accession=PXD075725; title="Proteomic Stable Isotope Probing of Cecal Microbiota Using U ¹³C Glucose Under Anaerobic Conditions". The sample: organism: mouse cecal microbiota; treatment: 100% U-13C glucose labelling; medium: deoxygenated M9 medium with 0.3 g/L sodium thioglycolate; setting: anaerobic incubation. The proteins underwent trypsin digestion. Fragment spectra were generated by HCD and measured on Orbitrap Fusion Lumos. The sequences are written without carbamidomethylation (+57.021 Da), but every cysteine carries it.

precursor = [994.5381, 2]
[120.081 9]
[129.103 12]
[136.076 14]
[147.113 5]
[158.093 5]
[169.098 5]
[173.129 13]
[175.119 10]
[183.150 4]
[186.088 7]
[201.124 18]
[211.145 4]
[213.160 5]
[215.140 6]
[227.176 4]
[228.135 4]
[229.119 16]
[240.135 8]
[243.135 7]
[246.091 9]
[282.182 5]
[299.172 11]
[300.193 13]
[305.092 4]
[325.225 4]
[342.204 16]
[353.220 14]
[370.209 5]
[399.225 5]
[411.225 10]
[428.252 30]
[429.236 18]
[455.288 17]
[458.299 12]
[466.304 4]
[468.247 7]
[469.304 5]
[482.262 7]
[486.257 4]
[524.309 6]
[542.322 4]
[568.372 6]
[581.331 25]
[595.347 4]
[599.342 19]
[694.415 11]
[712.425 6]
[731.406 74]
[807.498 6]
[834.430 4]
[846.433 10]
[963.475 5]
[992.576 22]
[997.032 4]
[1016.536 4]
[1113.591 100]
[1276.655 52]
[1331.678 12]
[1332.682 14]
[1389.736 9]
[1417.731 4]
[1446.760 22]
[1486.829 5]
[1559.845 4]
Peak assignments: y1 +R (175.119) | y7 (731.406) | y8 +D (846.433) | y10 +AV (1016.536) | y11 +P (1113.591) | y12 +Y (1276.655) | y13 +I (1389.736) | y14 +G (1446.760) | y15 +L (1559.845) | b2 +SI (201.124) | b3 +V (300.193) | b4 +E (429.236) | b5 +L (542.322) | b6 +G (599.342) | b7 +I (712.425) | y1-NH3 (158.093) | b3-H2O (282.182) | b4-H2O (411.225) | b5-H2O (524.309) | b6-H2O (581.331) | b7-H2O (694.415) | a2 (173.129) | internal-PA (169.098) | internal-PL-CO (183.150) | internal-PL (211.145) | internal-IV (213.160) | internal-EL-CO (215.140) | internal-VE (229.119) | internal-EL (243.135) | internal-IVE (342.204) | internal-VELG (399.225) | internal-IVEL (455.288) | imm. Y (136.076)
Match: SIVELGIYPAVDPLASTSR
Confidence: 99%
Elemental formula: C89H146N22O29 | Mass error: -0.5 ppm | Explained intensity: 68% | Cleavages seen: 11 of 18 | Order taken from the database: S1-I2, A10-V11, P13-S18